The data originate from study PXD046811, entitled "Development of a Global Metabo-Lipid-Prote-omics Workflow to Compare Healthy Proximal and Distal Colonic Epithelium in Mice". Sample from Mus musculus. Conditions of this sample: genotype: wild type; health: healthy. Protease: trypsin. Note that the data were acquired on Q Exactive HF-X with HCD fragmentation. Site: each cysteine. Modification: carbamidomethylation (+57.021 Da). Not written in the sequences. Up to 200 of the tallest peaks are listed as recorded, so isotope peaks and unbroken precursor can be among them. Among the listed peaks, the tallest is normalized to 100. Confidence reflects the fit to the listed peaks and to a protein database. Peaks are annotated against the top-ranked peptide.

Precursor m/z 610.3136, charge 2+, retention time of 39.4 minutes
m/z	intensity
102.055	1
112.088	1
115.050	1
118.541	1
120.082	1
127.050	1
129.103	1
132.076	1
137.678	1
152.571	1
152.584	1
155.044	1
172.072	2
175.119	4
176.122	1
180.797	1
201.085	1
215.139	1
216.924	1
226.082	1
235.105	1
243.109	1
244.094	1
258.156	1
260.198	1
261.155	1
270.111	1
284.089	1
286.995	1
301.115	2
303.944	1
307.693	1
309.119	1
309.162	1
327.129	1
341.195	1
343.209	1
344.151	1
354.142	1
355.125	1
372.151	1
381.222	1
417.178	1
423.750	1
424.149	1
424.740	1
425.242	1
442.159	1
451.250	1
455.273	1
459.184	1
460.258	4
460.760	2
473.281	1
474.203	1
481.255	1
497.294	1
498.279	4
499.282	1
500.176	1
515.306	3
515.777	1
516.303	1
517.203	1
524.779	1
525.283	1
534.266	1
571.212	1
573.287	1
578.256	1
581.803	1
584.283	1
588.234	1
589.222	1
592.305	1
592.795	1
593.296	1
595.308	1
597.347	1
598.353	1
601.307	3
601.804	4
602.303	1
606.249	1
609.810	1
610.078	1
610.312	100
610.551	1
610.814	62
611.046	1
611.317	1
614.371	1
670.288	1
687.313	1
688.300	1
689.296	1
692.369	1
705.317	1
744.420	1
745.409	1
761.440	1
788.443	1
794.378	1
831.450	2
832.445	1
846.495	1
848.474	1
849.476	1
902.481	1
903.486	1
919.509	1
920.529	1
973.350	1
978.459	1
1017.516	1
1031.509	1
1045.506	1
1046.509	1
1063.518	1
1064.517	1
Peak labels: y(1) = 175.119 | y(4) = 515.306 | y(5) = 614.371 | y(5)(2+) = 307.693 | y(6) = 761.440 | y(6)(2+) = 381.222 | y(7) = 848.474 | y(7)(2+) = 424.740 | y(8) = 919.509 | y(8)(2+) = 460.258 | y(9)(2+) = 524.779 | y(10)(2+) = 581.803 | b(2) = 172.072 | b(3) = 301.115 | b(4) = 372.151 | b(5) = 459.184 | b(6) = 606.249 | b(7) = 705.317 | b(10) = 1045.506 | y(4)-H2O = 497.294 | y(4)-NH3 = 498.279 | y(5)-NH3 = 597.347 | y(6)-NH3 = 744.420 | y(7)-NH3 = 831.450 | y(8)-NH3 = 902.481 | y(8)-H2O(2+) = 451.250 | y(9)-H2O(2+) = 515.777 | y(10)-NH3(2+) = 573.287 | b(2)-NH3 = 155.044 | b(3)-NH3 = 284.089 | b(4)-H2O = 354.142 | b(4)-NH3 = 355.125 | b(5)-NH3 = 442.159 | b(6)-H2O = 588.234 | b(6)-NH3 = 589.222 | b(7)-H2O = 687.313 | b(7)-NH3 = 688.300 | a(6) = 578.256 | a(10) = 1017.516 | precursor-H2O(2+) = 601.307 | precursor-NH3(2+) = 601.804 | precursor(2+) = 610.312 | int EA = 201.085 | int NE-H2O = 226.082 | int SF = 235.105 | int NE = 244.094 | int PSR = 341.195 | imm. E = 102.055 | imm. R-NH3 = 112.088 | imm. F = 120.082 | y(1) iso1 = 176.122 | y(7)(2+) iso1 = 425.242 | y(8)(2+) iso1 = 460.760 | y(4)-NH3 iso1 = 499.282 | y(9)(2+) iso1 = 525.283 | y(5)-NH3 iso1 = 598.353 | precursor-NH3(2+) iso1 = 602.303 | precursor(2+) iso1 = 610.814 | precursor(2+) iso2 = 611.317 | y(7) iso1 = 849.476 | y(8)-NH3 iso1 = 903.486 | b(10) iso1 = 1046.509
Match: GNEASFVPSRR
ID confidence: 99%
Also possible: none found
Modifications: none; Precursor mass error: +1.7 ppm; Intensity explained: 92%; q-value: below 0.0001; Protein: Myosin-11 (Myh11, O08638); Observed mass: 1218.613 Da; Residues whose order the peaks leave open: P8-R10